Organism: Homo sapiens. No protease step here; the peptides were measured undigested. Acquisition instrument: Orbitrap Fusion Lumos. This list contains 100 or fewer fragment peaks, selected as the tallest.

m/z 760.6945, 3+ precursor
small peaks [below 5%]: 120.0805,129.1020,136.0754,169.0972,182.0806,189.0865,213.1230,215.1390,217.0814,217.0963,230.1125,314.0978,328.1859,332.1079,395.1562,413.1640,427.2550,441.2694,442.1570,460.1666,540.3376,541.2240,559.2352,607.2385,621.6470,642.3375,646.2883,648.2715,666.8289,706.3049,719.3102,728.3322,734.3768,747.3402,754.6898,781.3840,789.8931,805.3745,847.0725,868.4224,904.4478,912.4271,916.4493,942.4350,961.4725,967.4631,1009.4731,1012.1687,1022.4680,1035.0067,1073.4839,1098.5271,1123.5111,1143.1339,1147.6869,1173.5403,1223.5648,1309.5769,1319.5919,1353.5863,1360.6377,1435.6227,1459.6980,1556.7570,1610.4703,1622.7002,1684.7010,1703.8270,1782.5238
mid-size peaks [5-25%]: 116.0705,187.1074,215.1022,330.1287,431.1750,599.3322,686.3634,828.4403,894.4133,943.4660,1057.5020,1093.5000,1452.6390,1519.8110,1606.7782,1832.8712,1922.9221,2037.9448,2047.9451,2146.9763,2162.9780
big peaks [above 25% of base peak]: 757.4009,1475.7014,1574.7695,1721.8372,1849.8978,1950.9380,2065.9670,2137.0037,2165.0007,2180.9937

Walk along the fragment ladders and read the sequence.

For precursor m/z 760.6945 and charge 3+: neutral mass 2279.062 Da.

Stepping through the y ions from the C-terminus, beginning from water plus a proton (19.018):
y1 116.0705: +97.0527 = P
y2 215.1390: +99.0685 = V
y(n) 599.3322: +384.1932 = a gap, not read here
y(n) 686.3634: +87.0312 = S
y(n) 757.4009: +71.0375 = A
y(n) 828.4403: +71.0394 = A
y(n) 943.4660: +115.0257 = D
y(n) 1057.5020: +114.0360 = N
y(n) 1319.5919: +262.0899 = tentatively D + F, or M + M, order unknown
y(n) 1475.7014: +156.1095 = R
y(n) 1574.7695: +99.0681 = V
y(n) 1721.8372: +147.0677 = F
y(n) 1849.8978: +128.0606 = Q
y(n) 1950.9380: +101.0402 = T
y(n) 2180.9937: +230.0557 = possibly D + D
Remainder from the last y ion to MH+: 99.08 = V

b series, reading in from the N-terminus, initial value a proton (1.007):
b2 215.1022: +214.0949 = tentatively D + V, order unknown
b3 330.1287: +115.0265 = D
b4 431.1750: +101.0463 = T
b5 559.2352: +128.0602 = Q
b6 706.3049: +147.0697 = F
b7 805.3745: +99.0696 = V
b8 961.4725: +156.0980 = R
b10 1223.5648: +262.0923 = tentatively D + F, or M + M, order unknown
b12 1452.6390: +229.0742 = tentatively D + N, order unknown
b(n) 2165.0007: +712.3617 = a gap, not read here
From: last b ion; to: whole peptide (MH+ - H2O); difference: 97.06 = P

Across the two ladders, b 215.1022 to the complement of y 2180.9937: 115.02 = D

Together the steps give VDDTQFVR{262.0923}NDAAS{384.1932}VP, with each open stretch written as its mass.

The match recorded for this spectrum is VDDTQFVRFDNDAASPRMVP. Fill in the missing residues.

262.0923 = FD (calculated 262.095)
384.1932 = PRM (calculated 384.194)
Its calculated mass is 2279.064 Da, and the precursor gives 2279.062.

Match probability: 99%
Interpreted peaks:
116.07: y1+
120.08: immonium F
187.11: a2+
189.09: internal DT-CO
215.10: b2+
215.14: y2+
217.08: internal DT
230.11: internal TQ
314.10: internal DDT-H2O
330.13: b3+
332.11: internal DDT
413.16: b4-H2O+
431.18: b4+
460.17: internal DDTQ
541.22: b5-H2O+
559.24: b5+
599.33: y5+
686.36: y6+
706.30: b6+
754.69: prec-H2O+++
757.40: y7+
805.37: b7+
828.44: y8+
916.45: y16-H2O++
943.47: y9+
961.47: b8+
967.46: y17-NH3++
1057.50: y10+
1223.56: b10+
1319.59: y12+
1435.62: b12-NH3+
1452.64: b12+
1475.70: y13+
1556.76: y14-H2O+
1574.77: y14+
1703.83: y15-H2O+
1721.84: y15+
1832.87: y16-NH3+
1849.90: y16+
1950.94: y17+
2137.00: a19+
2146.98: b19-H2O+
2162.98: y19-H2O+
2165.00: b19+
2180.99: y19+